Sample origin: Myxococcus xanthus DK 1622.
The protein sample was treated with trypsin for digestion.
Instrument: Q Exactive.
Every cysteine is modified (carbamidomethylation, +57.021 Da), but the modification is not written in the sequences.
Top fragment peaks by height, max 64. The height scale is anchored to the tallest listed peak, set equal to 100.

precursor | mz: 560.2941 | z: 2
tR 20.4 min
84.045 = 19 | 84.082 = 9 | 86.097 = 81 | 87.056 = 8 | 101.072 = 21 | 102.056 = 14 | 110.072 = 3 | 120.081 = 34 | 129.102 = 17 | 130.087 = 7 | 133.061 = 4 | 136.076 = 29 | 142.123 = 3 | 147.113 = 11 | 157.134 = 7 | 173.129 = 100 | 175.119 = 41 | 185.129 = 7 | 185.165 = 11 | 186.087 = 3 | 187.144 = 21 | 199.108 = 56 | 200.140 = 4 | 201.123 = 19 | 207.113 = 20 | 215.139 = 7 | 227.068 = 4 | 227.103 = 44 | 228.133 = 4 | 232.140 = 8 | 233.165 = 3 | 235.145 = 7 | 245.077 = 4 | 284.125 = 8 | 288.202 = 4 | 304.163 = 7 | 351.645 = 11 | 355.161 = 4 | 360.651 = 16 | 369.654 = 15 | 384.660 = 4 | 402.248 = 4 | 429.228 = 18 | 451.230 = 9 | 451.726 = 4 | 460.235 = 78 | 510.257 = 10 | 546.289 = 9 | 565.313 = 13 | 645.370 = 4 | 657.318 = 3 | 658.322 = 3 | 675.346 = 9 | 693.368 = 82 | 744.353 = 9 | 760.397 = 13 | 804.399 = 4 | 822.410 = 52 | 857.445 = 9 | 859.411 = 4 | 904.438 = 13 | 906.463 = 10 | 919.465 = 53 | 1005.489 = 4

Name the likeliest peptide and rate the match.
- TVPEGAYNLR: 99%

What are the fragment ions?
{"a2": 173.13, "y6": 693.37, "imm(L/I)": 86.10, "y8(2+)": 460.24, "internal PE-28": 199.11, "y8": 919.47, "y7": 822.41, "internal PE": 227.10, "y1": 175.12, "imm(Y)": 136.08, "b2": 201.12, "imm(E-18)": 84.05, "imm(E)": 102.06, "y4": 565.31, "y8-18(2+)": 451.23, "internal PEG": 284.13, "imm(N)": 87.06, "y8-17(2+)": 451.73, "y3": 402.25, "internal PEGA": 355.16, "internal NL": 228.13, "y7-18": 804.40, "y2": 288.20, "internal NL-28": 200.14}

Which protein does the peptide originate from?
Matrix-associated zinc metalloprotease FibA (fibA, Q1CZD2), residues 551 to 560.

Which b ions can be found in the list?
b2.

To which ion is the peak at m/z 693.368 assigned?
You are looking at y6 at m/z 693.368, which corresponds to the last 6 residues (GAYNLR), charge 1+.

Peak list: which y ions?
y1, y2, y3, y4, y6, y7 and y8.